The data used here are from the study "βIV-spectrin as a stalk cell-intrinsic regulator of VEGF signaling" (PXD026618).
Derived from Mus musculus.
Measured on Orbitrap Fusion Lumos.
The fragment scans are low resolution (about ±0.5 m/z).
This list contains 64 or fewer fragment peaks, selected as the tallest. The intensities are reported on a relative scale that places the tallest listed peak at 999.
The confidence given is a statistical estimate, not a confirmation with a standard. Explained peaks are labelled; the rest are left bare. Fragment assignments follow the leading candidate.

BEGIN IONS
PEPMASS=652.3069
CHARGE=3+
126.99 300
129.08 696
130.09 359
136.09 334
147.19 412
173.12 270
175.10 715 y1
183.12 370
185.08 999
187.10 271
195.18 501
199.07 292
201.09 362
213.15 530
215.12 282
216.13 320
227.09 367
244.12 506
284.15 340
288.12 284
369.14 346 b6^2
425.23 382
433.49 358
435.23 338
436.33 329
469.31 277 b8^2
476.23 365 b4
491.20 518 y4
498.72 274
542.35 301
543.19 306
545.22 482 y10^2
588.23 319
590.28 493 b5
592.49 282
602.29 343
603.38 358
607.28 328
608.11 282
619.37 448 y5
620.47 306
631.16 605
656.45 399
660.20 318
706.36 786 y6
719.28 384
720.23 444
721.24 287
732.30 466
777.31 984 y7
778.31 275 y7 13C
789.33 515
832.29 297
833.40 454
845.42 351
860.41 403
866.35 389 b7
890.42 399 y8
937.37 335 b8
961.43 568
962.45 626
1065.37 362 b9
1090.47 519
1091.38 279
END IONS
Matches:
#1 (-17.03)-QHLNNM(+15.99)EAQLASQSTQR (99%)
Modified residues: cyclisation to pyroglutamate on the N-terminus and oxidation on M6
Monoisotopic mass: 1953.8963 Da
Mass error: +1.3 ppm
Cleavages seen: 11 of 16
Protein's organism: Mus musculus
Precursor neutral mass: 1953.899 Da